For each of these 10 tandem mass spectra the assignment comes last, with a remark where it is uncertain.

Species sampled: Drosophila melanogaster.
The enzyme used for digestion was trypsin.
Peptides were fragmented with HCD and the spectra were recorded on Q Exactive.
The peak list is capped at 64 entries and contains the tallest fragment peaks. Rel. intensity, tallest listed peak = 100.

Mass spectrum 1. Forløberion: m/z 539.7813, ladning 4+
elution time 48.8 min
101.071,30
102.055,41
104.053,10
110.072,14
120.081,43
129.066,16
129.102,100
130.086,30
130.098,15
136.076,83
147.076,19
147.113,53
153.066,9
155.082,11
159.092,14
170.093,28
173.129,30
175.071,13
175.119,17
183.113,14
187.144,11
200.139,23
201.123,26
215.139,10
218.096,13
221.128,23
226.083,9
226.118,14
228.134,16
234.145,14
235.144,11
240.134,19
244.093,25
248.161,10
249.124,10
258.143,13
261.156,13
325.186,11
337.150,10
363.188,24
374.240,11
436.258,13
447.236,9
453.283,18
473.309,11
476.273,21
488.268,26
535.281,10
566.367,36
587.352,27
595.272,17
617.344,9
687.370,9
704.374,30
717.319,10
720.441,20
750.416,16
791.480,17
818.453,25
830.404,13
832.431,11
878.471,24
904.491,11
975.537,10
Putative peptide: QPEKEVEEQKVEQVLSEK 90%
Peak annotations:
101.071 a1
102.055 Imm-E
129.102 y1-H2O
130.086 y1-NH3
147.113 y1
226.118 b2
258.143 y2-H2O
337.150 b3-H2O
363.188 y3
476.273 y4
535.281 precursor-H2O++++
595.272 b5-NH3

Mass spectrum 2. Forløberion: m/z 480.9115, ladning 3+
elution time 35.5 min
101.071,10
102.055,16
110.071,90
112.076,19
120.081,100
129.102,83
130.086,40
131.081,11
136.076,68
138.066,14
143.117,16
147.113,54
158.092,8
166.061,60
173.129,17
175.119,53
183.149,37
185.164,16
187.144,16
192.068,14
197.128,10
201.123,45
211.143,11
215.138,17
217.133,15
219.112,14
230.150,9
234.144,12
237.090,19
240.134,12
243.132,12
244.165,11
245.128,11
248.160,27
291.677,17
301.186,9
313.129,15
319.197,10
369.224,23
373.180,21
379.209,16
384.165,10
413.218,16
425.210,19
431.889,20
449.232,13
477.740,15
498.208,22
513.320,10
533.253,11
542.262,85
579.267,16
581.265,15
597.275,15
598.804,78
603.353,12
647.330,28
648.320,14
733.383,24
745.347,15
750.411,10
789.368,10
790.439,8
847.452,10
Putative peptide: FPIEENEGRPPR 99%
Peak annotations:
102.055 Imm-E
120.081 Imm-F
158.092 y1-NH3
175.119 y1
217.133 a2
245.128 b2
291.677 y5++
369.224 y3
413.218 y7++
431.889 y11+++
477.740 y8++
533.253 y9-H2O++
542.262 y9++
598.804 y10++
647.330 y11++

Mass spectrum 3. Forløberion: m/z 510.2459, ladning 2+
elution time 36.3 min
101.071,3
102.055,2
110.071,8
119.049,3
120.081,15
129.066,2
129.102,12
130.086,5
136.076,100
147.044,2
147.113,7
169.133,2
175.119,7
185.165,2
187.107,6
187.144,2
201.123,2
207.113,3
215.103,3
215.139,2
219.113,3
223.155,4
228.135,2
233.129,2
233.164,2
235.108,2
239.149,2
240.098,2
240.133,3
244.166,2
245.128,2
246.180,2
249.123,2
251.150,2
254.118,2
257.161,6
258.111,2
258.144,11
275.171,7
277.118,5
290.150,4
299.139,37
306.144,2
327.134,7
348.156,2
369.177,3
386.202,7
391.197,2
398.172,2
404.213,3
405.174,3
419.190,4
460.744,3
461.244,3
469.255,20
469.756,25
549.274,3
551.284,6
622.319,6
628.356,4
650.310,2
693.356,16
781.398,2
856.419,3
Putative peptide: YYAAFEQK 99%
Peak annotations:
101.071 Imm-Q
102.055 Imm-E
120.081 Imm-F
129.102 y1-H2O
130.086 y1-NH3
136.076 Imm-Y
147.113 y1
207.113 int(YA-CO)
219.113 int(AF)
235.108 int(YA)
249.123 int(FE-CO)
257.161 y2-H2O
258.144 y2-NH3
275.171 y2
277.118 int(FE)
290.150 int(AAF)
299.139 a2
306.144 int(YAA)
327.134 b2
348.156 int(AFE)
386.202 y3-H2O
398.172 b3
404.213 y3
405.174 int(FEQ)
419.190 int(AAFE)
551.284 y4
622.319 y5
693.356 y6
856.419 y7

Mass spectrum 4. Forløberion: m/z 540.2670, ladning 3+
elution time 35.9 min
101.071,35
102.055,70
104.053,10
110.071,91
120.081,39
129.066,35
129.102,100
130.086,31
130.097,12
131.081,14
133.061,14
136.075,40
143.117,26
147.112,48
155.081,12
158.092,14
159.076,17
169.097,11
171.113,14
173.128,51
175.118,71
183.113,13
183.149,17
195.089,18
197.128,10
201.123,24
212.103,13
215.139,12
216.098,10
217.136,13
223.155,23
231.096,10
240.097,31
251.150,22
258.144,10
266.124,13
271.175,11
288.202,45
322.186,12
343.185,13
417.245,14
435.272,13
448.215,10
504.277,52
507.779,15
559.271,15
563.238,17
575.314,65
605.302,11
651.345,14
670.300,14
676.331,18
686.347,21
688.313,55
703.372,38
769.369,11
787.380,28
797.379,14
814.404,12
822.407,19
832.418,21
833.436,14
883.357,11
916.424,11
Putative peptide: KATEEEVEQASELR 99%
Peak annotations:
101.071 Imm-Q
102.055 Imm-E
158.092 y1-NH3
175.118 y1
183.113 b2-NH3
271.175 y2-NH3
288.202 y2
343.185 y6-H2O++
417.245 y3
504.277 y4
559.271 b5
575.314 y5
670.300 b6-H2O
686.347 y6-NH3
688.313 b6
703.372 y6
769.369 b7-H2O
787.380 b7
814.404 y7-H2O
832.418 y7
916.424 b8

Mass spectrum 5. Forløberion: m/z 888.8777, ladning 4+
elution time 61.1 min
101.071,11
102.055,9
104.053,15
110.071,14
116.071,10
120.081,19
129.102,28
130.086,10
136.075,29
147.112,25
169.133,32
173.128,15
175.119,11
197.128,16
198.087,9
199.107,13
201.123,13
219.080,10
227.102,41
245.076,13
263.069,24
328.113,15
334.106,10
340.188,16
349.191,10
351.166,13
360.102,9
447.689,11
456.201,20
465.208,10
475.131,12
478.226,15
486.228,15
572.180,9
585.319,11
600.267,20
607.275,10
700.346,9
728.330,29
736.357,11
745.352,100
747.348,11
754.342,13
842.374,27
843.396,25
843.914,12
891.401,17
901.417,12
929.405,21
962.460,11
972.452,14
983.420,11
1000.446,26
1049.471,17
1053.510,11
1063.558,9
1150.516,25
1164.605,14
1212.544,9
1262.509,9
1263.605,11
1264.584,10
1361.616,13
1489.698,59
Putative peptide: ERAENQNSAM(+15.99)DMDEDDPVPEITSAHFEEAMK 80%; alternatively ERAENQNSAMDM(+15.99)DEDDPVPEITSAHFEEAMK 20%
Peak annotations for the leading candidate:
101.071 Imm-Q
102.055 a1
104.053 Imm-M
110.071 Imm-H
120.081 Imm-F
129.102 y1-H2O
130.086 y1-NH3
147.112 y1
169.133 int(PV-CO)
197.128 int(PV)
199.107 int(PE-CO)
219.080 int(AM(+15.99))
227.102 int(PE)
245.076 int(DE)
263.069 int(M(+15.99)D)
328.113 int(DDP)
334.106 int(AM(+15.99)D)
340.188 int(PEI)
349.191 y3
360.102 int(DED)
456.201 b8-H2O++
465.208 b8++
475.131 int(DEDD)
486.228 b4
600.267 b5
607.275 y5
728.330 b6
745.352 y13++
754.342 y6
842.374 b7
891.401 y7
929.405 b8
972.452 a9
983.420 b9-NH3
1000.446 b9
1049.471 y9
1150.516 y10
1262.509 b11
1263.605 y11
1489.698 y13

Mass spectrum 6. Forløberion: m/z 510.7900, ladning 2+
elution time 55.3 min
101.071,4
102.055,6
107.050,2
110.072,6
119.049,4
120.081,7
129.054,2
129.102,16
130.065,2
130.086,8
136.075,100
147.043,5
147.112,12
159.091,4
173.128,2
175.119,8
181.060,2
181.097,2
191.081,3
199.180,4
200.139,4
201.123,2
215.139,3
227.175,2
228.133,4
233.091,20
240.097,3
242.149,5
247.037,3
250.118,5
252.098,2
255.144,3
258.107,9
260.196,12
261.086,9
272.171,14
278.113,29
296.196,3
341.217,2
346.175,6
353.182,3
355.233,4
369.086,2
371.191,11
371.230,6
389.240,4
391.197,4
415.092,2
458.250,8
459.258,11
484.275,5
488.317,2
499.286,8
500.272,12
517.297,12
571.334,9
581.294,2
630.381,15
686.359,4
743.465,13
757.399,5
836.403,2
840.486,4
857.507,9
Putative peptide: YNLIQELK 99%
Peak annotations:
101.071 Imm-Q
102.055 Imm-E
129.102 y1-H2O
130.086 y1-NH3
136.075 Imm-Y
147.112 y1
199.180 int(LI-CO)
200.139 int(NL-CO)
227.175 int(LI)
228.133 int(NL)
240.097 int(QE-H2O)
242.149 int(IQ)
250.118 a2
258.107 int(QE)
260.196 y2
261.086 b2-NH3
278.113 b2
341.217 int(NLI)
353.182 int(IQE-H2O)
355.233 int(LIQ)
371.191 int(IQE)
371.230 y3-H2O
389.240 y3
391.197 b3
484.275 int(LIQE)
499.286 y4-H2O
500.272 y4-NH3
517.297 y4
630.381 y5
743.465 y6
840.486 y7-NH3
857.507 y7

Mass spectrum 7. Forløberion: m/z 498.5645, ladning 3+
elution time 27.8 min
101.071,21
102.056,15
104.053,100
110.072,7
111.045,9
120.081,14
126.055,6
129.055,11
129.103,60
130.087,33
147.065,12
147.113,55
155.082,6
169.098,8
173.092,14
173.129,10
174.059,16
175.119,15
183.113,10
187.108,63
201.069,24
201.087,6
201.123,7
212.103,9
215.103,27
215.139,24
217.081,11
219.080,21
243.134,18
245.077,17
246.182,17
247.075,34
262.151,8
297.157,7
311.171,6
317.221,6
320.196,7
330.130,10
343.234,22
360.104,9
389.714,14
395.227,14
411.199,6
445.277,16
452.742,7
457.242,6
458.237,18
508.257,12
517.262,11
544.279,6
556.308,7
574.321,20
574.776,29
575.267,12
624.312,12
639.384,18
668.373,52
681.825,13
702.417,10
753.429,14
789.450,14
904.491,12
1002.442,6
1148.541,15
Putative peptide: MDVDEDSKEGAAVK 99%
Peak annotations:
102.056 Imm-E
104.053 Imm-M
129.103 y1-H2O
130.087 y1-NH3
147.113 y1
187.108 int(DV-CO)
215.103 int(DV)
217.081 int(DE-CO)
219.080 a2
245.077 int(DE)
246.182 y2
247.075 b2
317.221 y3
330.130 int(DVD)
360.104 int(DED)
395.227 y8++
445.277 y5
452.742 y9++
508.257 y10-H2O++
517.262 y10++
556.308 y6-H2O
574.321 y6
574.776 y11++
624.312 y12++
681.825 y13++
702.417 y7
789.450 y8
1148.541 y11

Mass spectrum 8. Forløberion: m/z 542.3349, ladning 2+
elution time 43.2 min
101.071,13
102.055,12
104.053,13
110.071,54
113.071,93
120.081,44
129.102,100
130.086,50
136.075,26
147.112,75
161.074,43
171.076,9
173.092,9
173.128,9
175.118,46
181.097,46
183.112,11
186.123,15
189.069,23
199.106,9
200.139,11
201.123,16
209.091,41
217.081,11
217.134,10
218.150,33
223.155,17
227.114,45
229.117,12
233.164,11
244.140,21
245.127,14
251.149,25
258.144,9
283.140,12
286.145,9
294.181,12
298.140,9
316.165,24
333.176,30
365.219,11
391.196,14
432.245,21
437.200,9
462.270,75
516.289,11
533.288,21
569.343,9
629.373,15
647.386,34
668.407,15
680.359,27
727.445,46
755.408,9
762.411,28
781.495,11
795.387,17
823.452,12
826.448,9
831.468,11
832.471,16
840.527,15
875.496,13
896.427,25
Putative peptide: SRIPTLLQR 90%
Peak annotations:
101.071 Imm-Q
175.118 y1
227.114 b2-NH3
244.140 b2
668.407 b6
727.445 y6
781.495 b7
840.527 y7

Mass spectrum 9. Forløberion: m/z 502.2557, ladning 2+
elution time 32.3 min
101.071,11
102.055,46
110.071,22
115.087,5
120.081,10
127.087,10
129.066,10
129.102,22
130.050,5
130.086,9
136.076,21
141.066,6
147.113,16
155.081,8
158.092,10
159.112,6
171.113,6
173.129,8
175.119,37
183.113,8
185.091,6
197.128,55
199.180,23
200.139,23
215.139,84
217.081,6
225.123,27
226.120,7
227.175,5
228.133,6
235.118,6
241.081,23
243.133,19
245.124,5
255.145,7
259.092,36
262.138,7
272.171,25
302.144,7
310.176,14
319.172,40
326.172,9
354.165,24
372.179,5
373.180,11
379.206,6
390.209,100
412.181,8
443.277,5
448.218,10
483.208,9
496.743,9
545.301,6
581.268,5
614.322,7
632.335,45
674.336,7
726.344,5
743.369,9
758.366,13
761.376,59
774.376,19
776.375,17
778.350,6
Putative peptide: ELEEIAGSR 99%
Peak annotations:
101.071 int(AG-CO)
102.055 a1
129.066 int(AG)
158.092 y1-NH3
175.119 y1
215.139 a2
225.123 b2-H2O
241.081 int(EE-H2O)
243.133 b2
245.124 y2-NH3
259.092 int(EE)
302.144 y3-NH3
319.172 y3
354.165 b3-H2O
372.179 b3
373.180 y4-NH3
390.209 y4
483.208 b4-H2O
614.322 y6-H2O
632.335 y6
743.369 y7-H2O
761.376 y7

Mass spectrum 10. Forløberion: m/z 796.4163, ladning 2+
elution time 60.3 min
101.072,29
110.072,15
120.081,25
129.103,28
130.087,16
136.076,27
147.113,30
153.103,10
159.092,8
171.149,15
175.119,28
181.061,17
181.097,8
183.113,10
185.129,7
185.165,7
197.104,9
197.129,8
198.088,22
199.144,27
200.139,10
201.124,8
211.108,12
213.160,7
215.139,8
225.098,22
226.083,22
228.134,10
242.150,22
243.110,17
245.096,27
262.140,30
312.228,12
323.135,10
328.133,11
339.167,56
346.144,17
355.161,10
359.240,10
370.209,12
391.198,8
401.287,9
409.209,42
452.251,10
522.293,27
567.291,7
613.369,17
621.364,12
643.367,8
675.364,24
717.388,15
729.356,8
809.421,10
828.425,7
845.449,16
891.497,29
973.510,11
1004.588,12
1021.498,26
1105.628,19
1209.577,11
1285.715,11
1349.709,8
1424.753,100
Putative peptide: VVLASTPDLESGFTR 90%
Peak annotations:
120.081 Imm-F
171.149 a2
175.119 y1
199.144 b2
312.228 b3
567.291 y5
809.421 y7
1021.498 y9
1209.577 y11